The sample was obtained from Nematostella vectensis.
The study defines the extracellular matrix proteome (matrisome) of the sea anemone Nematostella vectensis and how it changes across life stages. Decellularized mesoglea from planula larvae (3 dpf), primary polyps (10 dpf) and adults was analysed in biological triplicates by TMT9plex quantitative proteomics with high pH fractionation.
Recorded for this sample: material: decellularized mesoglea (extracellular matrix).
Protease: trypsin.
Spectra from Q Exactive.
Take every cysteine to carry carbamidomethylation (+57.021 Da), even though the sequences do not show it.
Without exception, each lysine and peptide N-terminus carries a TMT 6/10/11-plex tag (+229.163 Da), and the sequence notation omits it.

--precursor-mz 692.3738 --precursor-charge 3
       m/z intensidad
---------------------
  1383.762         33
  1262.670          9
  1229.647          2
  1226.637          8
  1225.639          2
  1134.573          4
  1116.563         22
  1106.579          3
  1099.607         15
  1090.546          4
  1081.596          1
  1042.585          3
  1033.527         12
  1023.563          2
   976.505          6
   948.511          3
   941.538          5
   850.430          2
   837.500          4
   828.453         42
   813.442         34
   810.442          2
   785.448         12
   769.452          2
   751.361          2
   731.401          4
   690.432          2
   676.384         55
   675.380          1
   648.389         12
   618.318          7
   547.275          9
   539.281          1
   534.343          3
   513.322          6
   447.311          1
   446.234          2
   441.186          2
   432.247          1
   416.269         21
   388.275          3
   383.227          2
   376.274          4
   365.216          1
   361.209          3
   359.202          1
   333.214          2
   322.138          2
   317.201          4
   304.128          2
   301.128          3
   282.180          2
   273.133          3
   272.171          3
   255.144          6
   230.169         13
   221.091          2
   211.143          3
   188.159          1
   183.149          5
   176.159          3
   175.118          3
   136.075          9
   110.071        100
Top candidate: SVPYHYGTLPLATSSPR
Confidence in the match: secure
Modified residues: only the fixed ones; Precursor error: -2.6 ppm; Order taken from the database: A12-T13
Ions assigned: 110.071 is imm. H, 136.075 is imm. Y, 175.118 is y1, 183.149 is int LP-CO, 211.143 is int LP, 221.091 is int YG, 230.169 is tag ion, 255.144 is y2-NH3, 272.171 is y2, 273.133 is int YH-CO, 282.180 is int PLA, 301.128 is int YH, 304.128 is int YGT-H2O, 317.201 is b1, 322.138 is int YGT, 359.202 is y3, 383.227 is int PLAT, 388.275 is a2, 416.269 is b2, 446.234 is y4, 513.322 is b3, 618.318 is y6, 648.389 is a4, 676.384 is b4, 731.401 is y7, 785.448 is a5, 810.442 is y8-H2O, 813.442 is b5, 828.453 is y8, 941.538 is y9, 948.511 is a6, 976.505 is b6, 1033.527 is b7, 1042.585 is y10, 1081.596 is y11-H2O, 1099.607 is y11, 1106.579 is a8, 1116.563 is b8-H2O, 1134.573 is b8, 1229.647 is b9-H2O, 1262.670 is y12